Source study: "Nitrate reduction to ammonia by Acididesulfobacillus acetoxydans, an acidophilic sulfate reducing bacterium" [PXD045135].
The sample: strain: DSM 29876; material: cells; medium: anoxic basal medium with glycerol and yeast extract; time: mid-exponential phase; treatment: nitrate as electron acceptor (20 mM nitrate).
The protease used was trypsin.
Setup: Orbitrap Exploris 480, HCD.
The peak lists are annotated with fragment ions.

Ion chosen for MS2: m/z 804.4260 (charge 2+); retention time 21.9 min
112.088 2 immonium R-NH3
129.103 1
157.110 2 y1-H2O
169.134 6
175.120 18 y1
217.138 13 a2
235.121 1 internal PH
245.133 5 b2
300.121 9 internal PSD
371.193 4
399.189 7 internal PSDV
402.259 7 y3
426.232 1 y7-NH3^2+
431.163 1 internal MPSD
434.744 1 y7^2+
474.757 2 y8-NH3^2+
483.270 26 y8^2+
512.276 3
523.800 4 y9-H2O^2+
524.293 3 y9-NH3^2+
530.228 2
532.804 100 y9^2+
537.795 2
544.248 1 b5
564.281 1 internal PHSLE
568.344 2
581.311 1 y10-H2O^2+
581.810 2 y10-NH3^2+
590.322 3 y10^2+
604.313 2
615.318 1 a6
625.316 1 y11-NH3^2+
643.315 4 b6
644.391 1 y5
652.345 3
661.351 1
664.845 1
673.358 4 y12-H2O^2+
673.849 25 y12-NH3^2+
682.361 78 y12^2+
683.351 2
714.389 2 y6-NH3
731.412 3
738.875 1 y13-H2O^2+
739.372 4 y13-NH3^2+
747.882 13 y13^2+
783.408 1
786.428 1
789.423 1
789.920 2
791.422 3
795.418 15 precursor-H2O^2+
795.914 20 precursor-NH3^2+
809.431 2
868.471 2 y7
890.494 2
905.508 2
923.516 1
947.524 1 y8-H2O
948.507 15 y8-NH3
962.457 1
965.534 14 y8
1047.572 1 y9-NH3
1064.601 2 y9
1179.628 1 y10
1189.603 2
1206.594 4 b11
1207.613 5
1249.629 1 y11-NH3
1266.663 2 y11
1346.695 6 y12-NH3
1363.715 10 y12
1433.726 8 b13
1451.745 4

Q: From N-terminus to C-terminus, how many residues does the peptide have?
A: It has 14 residues.

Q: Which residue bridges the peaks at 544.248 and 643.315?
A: The residue matching the gap of 99.067 is valine (V), residue mass 99.068.

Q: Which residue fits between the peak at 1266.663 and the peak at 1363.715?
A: Delta = 97.052; match: proline (P) (residue mass 97.053).

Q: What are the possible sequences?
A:
#1 IMPSDVPHSLEARR (confidence 0.99)

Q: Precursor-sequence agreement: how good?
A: m/z (calc) = 804.4198; error = +7.8 ppm.

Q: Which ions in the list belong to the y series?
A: y1, y3, y5, y7, y8, y9, y10, y11, y12 and y13.

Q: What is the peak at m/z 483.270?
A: Ion y8^2+ is the peak at m/z 483.270: the last 8 residues (PHSLEARR), charge 2+.

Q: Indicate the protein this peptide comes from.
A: Cupin domain protein (DEACI_0772, A0A8S0W3G4), residues 87 to 100.